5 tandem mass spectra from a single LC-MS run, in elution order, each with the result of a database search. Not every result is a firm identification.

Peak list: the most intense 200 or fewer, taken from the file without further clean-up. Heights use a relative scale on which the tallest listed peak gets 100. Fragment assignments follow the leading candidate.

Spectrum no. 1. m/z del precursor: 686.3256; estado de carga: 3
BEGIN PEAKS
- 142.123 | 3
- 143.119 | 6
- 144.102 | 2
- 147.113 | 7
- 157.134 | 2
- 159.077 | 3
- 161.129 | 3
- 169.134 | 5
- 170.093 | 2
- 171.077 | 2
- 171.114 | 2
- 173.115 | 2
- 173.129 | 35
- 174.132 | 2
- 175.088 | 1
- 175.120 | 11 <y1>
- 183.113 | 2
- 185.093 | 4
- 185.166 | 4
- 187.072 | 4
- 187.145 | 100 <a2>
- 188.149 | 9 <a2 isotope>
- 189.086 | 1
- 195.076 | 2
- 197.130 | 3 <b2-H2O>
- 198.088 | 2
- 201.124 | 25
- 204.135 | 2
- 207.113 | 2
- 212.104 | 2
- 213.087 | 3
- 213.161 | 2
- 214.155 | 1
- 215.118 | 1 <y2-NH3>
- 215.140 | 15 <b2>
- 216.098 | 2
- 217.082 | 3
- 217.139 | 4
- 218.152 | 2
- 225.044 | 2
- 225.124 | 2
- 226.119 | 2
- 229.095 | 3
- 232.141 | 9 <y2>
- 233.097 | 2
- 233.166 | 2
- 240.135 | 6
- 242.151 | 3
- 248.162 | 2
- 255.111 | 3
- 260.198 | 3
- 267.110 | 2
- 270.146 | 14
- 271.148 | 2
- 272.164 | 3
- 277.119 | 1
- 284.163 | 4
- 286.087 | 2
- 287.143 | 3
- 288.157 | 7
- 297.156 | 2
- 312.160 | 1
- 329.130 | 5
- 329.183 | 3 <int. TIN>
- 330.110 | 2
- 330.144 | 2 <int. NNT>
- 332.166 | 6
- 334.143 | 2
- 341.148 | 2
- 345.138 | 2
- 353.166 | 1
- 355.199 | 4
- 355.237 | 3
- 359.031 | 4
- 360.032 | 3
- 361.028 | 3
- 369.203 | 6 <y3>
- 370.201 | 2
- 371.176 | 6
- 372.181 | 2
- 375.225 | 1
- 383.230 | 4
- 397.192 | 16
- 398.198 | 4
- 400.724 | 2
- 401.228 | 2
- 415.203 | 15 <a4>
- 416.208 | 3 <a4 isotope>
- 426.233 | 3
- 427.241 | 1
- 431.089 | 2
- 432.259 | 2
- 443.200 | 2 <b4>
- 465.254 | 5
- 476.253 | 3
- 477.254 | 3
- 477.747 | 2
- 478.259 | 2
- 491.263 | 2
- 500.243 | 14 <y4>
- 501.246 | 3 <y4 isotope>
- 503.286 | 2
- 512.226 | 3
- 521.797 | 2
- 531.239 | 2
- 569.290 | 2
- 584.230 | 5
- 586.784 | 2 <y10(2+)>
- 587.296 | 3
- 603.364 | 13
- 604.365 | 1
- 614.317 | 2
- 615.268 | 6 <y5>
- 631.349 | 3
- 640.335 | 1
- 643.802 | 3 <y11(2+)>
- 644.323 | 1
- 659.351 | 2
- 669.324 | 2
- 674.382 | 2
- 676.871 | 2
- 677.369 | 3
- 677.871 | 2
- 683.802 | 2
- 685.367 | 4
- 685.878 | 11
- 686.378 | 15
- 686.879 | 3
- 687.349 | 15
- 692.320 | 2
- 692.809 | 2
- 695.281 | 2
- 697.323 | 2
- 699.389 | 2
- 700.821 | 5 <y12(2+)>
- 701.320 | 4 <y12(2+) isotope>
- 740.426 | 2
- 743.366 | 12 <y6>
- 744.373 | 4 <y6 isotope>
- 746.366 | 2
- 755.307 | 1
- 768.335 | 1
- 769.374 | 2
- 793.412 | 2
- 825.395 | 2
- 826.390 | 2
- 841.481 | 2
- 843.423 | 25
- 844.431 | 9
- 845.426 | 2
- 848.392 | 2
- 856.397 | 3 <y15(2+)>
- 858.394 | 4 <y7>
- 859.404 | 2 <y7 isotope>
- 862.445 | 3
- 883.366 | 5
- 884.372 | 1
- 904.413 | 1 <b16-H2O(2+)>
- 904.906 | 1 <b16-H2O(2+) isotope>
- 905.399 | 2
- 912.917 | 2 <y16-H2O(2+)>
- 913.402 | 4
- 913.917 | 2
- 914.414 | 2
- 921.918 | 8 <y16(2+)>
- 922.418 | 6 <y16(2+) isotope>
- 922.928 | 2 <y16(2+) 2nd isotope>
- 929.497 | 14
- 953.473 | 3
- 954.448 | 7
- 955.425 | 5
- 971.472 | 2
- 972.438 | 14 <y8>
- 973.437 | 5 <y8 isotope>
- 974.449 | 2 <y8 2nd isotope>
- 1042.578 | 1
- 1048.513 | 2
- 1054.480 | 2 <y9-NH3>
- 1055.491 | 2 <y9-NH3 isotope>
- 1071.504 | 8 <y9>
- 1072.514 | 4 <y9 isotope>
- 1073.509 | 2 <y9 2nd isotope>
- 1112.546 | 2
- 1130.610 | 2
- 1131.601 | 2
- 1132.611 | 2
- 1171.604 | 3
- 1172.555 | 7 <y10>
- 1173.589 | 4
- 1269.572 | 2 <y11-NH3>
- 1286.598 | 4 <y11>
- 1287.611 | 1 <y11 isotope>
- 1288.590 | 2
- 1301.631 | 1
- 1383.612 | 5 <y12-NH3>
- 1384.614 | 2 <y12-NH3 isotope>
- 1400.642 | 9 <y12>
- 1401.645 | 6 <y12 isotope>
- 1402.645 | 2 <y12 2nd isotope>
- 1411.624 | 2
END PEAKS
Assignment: TLMD(-h2o)TINNTVNDKDMHGR
How sure: probable, 85%
Other contenders: something else, unlikely, 15%
Calculated mass: 2055.9466 Da; Intensity explained: 38%; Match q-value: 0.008

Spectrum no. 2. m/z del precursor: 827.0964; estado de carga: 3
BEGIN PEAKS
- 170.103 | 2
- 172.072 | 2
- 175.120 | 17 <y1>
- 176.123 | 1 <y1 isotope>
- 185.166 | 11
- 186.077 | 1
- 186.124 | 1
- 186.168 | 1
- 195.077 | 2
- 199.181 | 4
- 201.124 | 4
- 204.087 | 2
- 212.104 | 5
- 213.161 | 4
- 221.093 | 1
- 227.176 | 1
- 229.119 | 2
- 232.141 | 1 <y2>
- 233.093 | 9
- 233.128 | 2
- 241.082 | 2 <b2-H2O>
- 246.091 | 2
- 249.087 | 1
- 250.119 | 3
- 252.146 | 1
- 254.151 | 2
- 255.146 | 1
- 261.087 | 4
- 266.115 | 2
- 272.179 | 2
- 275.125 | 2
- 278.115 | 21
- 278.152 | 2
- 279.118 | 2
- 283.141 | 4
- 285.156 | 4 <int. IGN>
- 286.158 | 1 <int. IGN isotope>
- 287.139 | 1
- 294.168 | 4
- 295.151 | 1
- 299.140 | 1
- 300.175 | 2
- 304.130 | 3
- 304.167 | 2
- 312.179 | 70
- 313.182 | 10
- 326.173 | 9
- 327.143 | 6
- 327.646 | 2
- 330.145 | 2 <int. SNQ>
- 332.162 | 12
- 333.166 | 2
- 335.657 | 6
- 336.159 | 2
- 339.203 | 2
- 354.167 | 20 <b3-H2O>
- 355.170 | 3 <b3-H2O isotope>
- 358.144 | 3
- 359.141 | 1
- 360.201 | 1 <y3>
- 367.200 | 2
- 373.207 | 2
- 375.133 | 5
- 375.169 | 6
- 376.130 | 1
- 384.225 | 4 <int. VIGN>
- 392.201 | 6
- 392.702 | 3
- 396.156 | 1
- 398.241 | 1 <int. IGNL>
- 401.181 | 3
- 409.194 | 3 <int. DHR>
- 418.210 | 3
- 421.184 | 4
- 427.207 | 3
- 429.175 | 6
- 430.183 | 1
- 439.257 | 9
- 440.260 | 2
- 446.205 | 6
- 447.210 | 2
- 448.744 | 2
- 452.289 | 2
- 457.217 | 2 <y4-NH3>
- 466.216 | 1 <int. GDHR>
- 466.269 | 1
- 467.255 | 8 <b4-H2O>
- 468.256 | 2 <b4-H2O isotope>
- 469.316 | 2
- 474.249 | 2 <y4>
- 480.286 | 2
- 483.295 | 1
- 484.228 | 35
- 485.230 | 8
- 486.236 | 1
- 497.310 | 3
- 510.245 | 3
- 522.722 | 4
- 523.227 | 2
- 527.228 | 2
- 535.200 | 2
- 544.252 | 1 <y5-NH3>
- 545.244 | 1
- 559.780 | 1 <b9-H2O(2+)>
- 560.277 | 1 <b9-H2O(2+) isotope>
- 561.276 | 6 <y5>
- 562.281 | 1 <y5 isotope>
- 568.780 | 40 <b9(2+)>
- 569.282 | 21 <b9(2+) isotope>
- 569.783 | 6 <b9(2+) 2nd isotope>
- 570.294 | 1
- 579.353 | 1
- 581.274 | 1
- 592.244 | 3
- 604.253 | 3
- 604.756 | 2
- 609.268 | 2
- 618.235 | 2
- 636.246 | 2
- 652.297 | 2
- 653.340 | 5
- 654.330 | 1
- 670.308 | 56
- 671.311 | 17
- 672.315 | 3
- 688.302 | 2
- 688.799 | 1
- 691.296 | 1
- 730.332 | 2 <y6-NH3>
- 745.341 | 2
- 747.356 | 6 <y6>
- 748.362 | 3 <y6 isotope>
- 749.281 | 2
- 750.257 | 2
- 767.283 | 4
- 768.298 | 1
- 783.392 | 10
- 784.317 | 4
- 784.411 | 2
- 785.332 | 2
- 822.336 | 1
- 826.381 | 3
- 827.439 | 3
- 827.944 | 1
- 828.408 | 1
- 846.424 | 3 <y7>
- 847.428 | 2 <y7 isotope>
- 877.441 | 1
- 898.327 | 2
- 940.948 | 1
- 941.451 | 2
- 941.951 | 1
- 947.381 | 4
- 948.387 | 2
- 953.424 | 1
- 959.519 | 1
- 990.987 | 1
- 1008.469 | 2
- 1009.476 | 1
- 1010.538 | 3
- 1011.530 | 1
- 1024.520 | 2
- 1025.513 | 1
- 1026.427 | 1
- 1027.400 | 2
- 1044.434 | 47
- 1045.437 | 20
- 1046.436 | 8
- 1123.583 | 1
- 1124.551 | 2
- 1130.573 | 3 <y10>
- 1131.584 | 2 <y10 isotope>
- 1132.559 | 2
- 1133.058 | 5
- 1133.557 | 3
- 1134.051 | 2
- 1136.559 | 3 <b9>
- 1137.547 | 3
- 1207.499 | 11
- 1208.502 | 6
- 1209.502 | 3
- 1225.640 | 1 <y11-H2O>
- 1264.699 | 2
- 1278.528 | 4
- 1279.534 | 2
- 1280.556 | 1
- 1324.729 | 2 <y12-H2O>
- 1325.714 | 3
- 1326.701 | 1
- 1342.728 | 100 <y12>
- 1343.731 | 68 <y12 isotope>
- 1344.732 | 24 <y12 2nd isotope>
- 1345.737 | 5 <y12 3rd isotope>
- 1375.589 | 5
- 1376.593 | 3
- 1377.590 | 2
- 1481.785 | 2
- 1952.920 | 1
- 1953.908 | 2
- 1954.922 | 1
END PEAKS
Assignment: Q(deam)EIIWGDHRVIGNLVWSNQGR at M+1
How sure: possible, 55%
Other contenders: something else, possible, 45%

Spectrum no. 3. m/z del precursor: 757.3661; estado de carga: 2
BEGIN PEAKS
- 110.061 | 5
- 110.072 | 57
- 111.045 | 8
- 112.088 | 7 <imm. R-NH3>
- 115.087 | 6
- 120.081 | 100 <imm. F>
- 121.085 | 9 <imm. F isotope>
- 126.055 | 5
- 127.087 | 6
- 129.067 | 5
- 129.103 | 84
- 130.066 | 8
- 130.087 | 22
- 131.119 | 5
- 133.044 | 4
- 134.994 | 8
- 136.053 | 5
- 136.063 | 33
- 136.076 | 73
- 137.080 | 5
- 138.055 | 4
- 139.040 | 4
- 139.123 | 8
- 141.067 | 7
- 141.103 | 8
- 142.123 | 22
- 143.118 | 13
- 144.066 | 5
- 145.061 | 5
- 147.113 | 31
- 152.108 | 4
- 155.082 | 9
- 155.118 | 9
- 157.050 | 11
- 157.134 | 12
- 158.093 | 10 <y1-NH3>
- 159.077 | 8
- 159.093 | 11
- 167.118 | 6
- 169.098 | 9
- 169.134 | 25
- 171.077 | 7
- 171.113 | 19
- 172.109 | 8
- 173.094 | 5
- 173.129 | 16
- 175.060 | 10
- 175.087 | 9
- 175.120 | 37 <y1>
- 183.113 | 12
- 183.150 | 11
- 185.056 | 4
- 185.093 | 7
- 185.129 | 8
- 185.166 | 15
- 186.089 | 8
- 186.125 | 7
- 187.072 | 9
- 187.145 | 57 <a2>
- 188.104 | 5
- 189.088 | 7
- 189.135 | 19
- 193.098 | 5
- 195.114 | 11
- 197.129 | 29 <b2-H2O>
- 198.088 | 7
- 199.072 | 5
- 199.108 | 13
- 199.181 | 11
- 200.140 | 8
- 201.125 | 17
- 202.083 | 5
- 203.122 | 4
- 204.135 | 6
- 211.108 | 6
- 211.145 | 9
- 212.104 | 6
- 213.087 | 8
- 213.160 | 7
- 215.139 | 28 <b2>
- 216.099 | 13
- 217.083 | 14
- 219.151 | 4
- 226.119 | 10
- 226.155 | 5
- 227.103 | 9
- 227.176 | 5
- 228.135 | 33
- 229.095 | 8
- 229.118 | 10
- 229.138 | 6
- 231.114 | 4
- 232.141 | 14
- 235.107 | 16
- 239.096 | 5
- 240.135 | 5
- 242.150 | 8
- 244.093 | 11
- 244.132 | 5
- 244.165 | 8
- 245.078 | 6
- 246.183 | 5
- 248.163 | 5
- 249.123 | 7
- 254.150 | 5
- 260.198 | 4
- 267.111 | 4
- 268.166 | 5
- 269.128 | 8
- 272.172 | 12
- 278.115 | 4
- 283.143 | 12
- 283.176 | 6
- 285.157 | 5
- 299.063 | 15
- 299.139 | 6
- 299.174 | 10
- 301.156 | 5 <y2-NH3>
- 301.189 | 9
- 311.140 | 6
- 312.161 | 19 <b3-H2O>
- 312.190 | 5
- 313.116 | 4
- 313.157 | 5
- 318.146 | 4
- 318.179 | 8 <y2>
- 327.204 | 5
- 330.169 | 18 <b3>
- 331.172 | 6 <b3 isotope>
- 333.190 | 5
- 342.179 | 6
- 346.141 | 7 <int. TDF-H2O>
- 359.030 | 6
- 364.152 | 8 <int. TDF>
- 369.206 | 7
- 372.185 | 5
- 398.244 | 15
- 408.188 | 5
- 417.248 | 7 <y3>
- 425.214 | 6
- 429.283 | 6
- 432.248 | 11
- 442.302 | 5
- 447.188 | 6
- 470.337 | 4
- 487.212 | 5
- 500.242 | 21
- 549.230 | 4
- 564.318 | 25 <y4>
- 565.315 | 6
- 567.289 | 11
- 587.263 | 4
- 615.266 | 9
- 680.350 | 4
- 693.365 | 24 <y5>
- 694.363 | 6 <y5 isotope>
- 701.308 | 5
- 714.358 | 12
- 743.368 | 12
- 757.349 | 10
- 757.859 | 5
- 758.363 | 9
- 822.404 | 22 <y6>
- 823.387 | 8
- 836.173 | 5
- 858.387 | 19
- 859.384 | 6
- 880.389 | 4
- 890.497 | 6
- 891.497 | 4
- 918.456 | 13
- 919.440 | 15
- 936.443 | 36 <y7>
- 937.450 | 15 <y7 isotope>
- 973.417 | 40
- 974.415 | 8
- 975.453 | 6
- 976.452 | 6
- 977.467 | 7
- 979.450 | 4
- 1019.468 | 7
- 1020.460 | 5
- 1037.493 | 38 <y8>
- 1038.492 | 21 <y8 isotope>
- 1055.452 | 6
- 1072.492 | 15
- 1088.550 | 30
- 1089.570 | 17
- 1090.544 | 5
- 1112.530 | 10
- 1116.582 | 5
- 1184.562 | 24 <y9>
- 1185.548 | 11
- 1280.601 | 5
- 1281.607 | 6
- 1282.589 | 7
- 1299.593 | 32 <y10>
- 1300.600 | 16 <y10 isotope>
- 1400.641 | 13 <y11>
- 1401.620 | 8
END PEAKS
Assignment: ITDFTNEEFVE(me)R
How sure: likely, 75%
Other contenders: ITDFTNEEFVER(me), unlikely, 15%
Same sequence; the site is what is uncertain.

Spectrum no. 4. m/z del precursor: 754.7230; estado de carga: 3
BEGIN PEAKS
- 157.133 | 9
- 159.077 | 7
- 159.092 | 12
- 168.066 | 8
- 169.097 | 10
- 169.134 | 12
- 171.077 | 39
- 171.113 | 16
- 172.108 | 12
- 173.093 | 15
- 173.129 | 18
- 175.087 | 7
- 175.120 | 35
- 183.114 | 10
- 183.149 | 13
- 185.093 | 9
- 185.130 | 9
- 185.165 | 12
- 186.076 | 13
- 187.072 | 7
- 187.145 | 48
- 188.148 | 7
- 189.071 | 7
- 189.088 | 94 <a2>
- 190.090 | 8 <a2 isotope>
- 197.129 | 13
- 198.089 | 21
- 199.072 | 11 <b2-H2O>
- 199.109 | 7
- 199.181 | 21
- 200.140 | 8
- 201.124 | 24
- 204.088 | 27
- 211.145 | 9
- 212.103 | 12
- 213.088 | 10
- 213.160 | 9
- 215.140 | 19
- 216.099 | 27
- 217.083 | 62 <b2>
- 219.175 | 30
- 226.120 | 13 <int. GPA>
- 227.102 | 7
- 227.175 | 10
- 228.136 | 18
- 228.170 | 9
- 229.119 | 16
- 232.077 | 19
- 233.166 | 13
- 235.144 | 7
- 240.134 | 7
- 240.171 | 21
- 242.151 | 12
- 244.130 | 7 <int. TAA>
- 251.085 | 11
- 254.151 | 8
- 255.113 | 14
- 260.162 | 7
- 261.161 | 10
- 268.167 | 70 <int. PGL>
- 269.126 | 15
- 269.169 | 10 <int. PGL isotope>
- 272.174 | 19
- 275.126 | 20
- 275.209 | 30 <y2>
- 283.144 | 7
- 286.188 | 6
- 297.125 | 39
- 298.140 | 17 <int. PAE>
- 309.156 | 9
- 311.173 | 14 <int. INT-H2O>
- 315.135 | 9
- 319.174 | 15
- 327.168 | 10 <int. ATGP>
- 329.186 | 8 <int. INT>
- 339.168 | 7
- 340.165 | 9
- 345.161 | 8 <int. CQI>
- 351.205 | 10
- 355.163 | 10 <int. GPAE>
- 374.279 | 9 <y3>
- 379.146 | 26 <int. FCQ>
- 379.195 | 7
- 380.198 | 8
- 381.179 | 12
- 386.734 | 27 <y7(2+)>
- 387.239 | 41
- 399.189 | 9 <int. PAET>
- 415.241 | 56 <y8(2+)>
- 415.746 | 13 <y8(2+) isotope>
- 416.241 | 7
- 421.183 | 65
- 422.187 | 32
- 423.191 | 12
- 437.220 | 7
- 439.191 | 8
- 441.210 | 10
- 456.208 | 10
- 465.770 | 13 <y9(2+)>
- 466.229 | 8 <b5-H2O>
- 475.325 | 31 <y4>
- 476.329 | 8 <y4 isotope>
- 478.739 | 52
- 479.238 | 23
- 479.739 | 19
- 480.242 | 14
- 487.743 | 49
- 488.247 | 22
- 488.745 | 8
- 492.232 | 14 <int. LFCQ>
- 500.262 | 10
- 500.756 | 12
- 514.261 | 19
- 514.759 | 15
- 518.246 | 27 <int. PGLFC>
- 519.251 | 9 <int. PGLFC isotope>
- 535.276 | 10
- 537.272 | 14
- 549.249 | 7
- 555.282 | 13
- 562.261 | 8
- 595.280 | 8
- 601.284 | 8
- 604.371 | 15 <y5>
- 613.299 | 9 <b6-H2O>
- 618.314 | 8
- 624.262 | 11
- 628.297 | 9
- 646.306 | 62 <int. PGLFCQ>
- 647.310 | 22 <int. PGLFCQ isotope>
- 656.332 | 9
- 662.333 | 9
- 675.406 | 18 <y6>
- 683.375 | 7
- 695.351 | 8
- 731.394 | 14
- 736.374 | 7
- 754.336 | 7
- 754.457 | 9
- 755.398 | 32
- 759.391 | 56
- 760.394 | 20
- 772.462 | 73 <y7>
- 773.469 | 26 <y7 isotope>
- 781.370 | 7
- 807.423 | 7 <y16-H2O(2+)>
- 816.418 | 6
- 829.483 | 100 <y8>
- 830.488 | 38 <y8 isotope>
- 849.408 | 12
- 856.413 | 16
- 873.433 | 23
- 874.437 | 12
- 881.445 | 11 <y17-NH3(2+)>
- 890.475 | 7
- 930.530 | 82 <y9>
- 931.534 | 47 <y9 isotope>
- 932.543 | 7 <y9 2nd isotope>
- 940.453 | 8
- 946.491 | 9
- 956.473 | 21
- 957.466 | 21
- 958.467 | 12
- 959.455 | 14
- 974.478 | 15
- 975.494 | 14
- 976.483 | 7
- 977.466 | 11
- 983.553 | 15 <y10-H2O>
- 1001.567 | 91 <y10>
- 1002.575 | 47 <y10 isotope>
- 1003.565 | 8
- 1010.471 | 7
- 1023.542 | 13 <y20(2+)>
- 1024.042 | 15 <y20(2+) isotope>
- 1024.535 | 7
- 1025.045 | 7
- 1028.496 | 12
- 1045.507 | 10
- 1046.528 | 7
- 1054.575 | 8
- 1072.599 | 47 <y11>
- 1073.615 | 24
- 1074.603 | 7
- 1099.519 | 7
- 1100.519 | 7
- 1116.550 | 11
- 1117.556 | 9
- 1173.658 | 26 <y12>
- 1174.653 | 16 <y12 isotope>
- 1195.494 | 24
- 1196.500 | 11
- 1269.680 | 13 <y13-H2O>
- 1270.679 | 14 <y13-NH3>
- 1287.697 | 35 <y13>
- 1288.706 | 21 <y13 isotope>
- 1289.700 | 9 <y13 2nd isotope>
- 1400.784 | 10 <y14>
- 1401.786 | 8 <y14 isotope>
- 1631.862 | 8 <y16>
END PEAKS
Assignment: SEPGLFCQINTAATGPAETVKK
How sure: confident, 99%
Other contenders: none found
Calculated mass: 2261.1362 Da; Intensity explained: 43%; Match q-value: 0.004

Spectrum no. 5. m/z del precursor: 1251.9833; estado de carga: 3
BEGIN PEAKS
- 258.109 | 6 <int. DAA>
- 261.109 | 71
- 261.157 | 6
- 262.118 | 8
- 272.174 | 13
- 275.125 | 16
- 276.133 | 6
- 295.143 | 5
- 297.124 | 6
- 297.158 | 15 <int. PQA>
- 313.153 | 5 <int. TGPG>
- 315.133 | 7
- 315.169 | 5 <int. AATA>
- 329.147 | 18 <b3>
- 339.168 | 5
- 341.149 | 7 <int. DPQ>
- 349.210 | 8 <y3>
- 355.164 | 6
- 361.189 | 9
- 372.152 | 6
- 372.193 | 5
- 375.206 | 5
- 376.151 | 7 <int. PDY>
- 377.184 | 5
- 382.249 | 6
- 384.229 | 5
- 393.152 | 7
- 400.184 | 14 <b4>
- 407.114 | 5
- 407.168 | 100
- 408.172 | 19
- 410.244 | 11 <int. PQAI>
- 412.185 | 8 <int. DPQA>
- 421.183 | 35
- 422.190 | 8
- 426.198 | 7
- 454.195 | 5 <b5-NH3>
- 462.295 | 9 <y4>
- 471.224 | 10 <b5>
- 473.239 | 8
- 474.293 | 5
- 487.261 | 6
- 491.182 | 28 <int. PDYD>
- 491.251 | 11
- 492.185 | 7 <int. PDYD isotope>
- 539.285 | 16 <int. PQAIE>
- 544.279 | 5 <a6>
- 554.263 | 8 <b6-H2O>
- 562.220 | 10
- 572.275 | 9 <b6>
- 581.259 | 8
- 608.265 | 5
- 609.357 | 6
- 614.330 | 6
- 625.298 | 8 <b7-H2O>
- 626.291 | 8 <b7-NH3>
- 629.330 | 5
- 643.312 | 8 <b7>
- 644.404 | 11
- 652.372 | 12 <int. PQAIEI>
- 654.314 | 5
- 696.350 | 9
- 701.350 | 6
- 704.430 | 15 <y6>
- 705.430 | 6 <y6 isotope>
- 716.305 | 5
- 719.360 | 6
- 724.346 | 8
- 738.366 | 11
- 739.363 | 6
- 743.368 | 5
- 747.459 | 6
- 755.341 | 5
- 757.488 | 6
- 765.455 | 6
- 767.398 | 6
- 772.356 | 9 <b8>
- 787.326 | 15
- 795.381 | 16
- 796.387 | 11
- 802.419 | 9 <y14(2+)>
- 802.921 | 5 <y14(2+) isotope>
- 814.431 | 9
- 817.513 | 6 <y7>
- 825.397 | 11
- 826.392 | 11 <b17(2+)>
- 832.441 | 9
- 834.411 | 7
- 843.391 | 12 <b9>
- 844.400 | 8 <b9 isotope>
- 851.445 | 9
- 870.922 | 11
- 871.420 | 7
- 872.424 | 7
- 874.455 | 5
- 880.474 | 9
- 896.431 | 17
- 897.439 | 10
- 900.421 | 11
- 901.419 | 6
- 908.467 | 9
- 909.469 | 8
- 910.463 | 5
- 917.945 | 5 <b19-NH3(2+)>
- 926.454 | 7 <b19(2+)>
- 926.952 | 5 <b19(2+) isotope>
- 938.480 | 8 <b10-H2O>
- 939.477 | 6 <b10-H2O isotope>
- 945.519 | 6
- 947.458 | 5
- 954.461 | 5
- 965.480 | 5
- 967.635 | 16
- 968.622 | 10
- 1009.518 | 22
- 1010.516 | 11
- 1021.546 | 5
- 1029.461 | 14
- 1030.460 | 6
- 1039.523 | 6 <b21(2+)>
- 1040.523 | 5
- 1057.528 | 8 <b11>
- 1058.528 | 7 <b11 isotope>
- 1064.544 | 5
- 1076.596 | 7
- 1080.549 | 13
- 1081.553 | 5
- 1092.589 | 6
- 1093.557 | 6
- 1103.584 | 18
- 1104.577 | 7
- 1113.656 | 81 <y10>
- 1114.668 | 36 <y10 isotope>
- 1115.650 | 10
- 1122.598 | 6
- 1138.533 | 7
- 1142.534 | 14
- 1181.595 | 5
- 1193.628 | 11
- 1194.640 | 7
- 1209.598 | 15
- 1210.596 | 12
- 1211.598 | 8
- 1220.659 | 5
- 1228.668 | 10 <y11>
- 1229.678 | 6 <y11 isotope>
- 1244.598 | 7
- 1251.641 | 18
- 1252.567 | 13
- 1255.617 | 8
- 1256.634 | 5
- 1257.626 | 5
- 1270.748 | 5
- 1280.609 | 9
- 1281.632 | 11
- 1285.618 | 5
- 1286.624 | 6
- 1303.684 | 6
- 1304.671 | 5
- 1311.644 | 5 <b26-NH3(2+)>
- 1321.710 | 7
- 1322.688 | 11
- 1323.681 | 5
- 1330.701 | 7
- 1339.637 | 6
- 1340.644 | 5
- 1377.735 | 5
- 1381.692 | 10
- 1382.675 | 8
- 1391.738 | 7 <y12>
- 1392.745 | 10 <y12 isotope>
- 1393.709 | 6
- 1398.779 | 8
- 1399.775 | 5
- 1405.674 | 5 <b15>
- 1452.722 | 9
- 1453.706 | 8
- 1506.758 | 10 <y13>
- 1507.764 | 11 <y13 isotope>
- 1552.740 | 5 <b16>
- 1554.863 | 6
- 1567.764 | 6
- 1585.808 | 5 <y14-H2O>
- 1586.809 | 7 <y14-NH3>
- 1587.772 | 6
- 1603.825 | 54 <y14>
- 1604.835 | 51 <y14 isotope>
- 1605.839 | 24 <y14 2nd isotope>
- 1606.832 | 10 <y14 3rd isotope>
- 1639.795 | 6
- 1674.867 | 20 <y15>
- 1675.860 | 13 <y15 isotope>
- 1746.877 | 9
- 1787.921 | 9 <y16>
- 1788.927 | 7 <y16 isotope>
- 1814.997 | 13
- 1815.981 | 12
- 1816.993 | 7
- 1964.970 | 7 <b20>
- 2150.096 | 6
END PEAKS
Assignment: NVDAATAEAITGPGHFVEAIIAPDYDPQAIEILTTK at M+2
How sure: confident, 99%
Other contenders: none found
Calculated mass: 3750.8992 Da; Intensity explained: 37%; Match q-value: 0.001

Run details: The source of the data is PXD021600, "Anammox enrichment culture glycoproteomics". The study's record names Candidatus Kuenenia stuttgartensis and Candidatus Brocadia sapporoensis. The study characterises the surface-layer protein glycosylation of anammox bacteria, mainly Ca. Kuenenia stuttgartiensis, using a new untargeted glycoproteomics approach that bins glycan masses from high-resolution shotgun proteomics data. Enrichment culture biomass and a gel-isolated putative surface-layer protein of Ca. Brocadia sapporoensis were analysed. Experimental condition: material: enrichment culture biomass. Enzyme: trypsin. Spectra were acquired by HCD fragmentation; the instrument was Q Exactive.